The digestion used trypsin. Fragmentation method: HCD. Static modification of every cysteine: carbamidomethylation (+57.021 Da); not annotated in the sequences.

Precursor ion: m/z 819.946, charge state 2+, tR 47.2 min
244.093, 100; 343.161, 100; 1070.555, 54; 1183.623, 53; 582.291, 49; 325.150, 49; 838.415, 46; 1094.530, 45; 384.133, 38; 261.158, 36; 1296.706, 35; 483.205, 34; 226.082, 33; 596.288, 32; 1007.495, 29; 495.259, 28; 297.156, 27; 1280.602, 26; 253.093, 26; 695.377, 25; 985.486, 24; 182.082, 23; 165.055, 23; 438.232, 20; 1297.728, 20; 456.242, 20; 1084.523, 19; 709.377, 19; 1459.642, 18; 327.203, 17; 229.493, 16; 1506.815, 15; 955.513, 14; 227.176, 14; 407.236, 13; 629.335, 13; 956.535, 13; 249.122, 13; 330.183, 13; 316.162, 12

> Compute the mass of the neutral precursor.
1637.877 Da, i.e. (m/z − 1.00728) × 2.

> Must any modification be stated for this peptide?
No modification to report.

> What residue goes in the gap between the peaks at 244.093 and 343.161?
Gap of 99.068 observed, consistent with residue mass 99.068 for valine (V).

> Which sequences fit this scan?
{"ENVLIDFLISAYNK": "99%"}

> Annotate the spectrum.
226.082 b2-H2O, 227.176 int(LI), 244.093 b2, 261.158 y2, 325.150 b3-H2O, 327.203 int(NVL), 343.161 b3, 438.232 b4-H2O, 456.242 b4, 495.259 y4, 582.291 y5, 695.377 y6, 955.513 y8, 1070.555 y9, 1183.623 y10, 1296.706 y11

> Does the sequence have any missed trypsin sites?
None present.

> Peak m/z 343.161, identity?
Peak m/z 343.161 -> b3: the first 3 residues (ENV), charge 1+.

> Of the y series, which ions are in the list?
y2, y4, y5, y6, y8, y9, y10 and y11.